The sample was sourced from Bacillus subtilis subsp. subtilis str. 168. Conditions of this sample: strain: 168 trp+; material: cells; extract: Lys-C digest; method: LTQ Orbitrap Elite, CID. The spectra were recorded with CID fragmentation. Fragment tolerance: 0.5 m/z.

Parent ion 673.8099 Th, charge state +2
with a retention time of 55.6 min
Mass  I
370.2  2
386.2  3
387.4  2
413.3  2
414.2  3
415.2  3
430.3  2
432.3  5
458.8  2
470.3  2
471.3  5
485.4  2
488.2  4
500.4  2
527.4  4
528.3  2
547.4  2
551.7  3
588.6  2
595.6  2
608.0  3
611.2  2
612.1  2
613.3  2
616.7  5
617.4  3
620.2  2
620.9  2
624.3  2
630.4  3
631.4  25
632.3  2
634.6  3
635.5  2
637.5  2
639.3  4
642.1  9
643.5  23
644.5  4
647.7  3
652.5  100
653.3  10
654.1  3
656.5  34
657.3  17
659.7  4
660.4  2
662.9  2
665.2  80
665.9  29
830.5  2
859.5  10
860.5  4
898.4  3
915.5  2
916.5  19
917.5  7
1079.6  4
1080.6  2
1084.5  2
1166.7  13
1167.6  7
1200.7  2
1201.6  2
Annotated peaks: 413.3 b3-18 | 415.2 y3-17 | 430.3 y7(2+) | 432.3 y3 | 470.3 b4-18 | 488.2 b4 | 547.4 y4 | 665.2 precursor-18(2+) | 859.5 y7 | 860.5 y7 isotope | 915.5 b8 | 916.5 y8 | 917.5 y8 isotope | 1079.6 y9 | 1080.6 y9 isotope | 1084.5 b9-17 | 1166.7 y10 | 1167.6 y10 isotope | 1200.7 b10 | 1201.6 b10 isotope
Best match: [+43.0058]-HSYGPSQDWVK
Assignment confidence: fairly high
PTMs: carbamylation on the N-terminus | Monoisotopic mass: 1345.6051 Da | Error: +0.1 ppm | Bonds covered: 7 of 10 | Protein match: GTP pyrophosphokinase (relA, O54408) | Location: 456-466 | Taxon: Bacillus subtilis